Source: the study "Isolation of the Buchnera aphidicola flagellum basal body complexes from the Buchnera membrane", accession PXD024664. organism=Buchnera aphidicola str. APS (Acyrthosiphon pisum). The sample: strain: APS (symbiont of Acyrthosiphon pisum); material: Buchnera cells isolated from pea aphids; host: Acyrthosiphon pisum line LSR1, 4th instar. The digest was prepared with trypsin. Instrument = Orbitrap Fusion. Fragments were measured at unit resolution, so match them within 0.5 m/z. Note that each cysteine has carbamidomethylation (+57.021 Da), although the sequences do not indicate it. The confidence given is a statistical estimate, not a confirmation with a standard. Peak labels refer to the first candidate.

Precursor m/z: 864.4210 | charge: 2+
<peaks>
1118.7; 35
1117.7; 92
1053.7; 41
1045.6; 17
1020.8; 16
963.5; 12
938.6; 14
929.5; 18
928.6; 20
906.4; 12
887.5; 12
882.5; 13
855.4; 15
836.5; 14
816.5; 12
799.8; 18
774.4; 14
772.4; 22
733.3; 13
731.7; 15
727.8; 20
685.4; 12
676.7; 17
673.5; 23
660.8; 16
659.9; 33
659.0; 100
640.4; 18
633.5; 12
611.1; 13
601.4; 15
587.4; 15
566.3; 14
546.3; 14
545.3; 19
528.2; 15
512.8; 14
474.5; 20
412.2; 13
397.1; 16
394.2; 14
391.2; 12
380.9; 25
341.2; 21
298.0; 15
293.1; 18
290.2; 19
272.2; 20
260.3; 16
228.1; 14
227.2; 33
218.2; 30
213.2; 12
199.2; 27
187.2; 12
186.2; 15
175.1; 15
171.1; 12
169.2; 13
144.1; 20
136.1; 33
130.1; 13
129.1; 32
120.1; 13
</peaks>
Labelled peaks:
y11	1117.7
y11 M+1	1118.7
immonium Y	136.1
y1-H2O	129.1
b2	218.2
y10	1020.8
y2	260.3
precursor-H2O(2+)	855.4
b5	611.1
y8	906.4
y9	963.5
Sequence: GCYETPGGTIIM(ox)TAIK
Confidence: very likely
PTMs: oxidation on M12 | Elemental formula: C74H122N18O25S2 | Backbone bonds with an ion: 6 of 15 | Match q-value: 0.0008 | Precursor neutral mass: 1726.827 Da